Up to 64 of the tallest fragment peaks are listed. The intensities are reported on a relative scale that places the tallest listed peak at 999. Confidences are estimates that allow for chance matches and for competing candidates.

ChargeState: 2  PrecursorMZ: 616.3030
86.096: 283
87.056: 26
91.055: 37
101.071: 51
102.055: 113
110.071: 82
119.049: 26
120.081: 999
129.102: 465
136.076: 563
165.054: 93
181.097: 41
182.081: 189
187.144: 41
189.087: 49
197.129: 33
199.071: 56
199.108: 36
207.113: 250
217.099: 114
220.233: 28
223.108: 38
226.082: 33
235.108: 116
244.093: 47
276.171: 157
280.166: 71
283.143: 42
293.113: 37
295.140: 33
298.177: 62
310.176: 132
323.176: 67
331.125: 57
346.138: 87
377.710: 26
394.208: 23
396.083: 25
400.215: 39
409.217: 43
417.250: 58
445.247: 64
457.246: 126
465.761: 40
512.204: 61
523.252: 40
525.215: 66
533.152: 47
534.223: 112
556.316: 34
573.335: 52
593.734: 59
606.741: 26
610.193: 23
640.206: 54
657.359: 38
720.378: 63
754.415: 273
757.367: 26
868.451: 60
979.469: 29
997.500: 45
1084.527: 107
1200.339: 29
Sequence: FSENPTVFKY [99%]
Modified residues: none
Molecular formula: C59H82N12O17
Monoisotopic mass: 1230.5921 Da
Precursor error: -0.5 ppm
Intensity explained: 63%
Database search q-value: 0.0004
From protein: Beta-1,3-glucosyltransferase (B3GLCT, Q6Y288)
Residues: 174-183
Organism: Homo sapiens
Neutral mass: 1230.591 Da
Stretches of unproven order: none
Peak labels: 87.06 = imm(N), 102.06 = imm(E), 120.08 = imm(F), 136.08 = imm(Y), 181.10 = int PT-H2O, 182.08 = y1, 199.11 = int PT, 207.11 = a2, 217.10 = b2-H2O, 226.08 = int EN-H2O, 235.11 = b2, 244.09 = int EN, 276.17 = int FK, 280.17 = int PTV-H2O, 298.18 = int PTV, 310.18 = y2, 331.13 = int SEN, 346.14 = b3-H2O, 377.71 = y6 2+, 445.25 = int PTVF, 457.25 = y3, 556.32 = y4, 573.34 = int PTVFK, 657.36 = y5, 754.42 = y6, 868.45 = y7, 997.50 = y8, 1084.53 = y9

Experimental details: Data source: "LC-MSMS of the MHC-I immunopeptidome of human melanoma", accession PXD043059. This sample is of Homo sapiens origin. Conditions of this sample: extract: MHC class I immunoprecipitated peptides. Enzyme field: none; sample not digested. Instrument | orbitrap.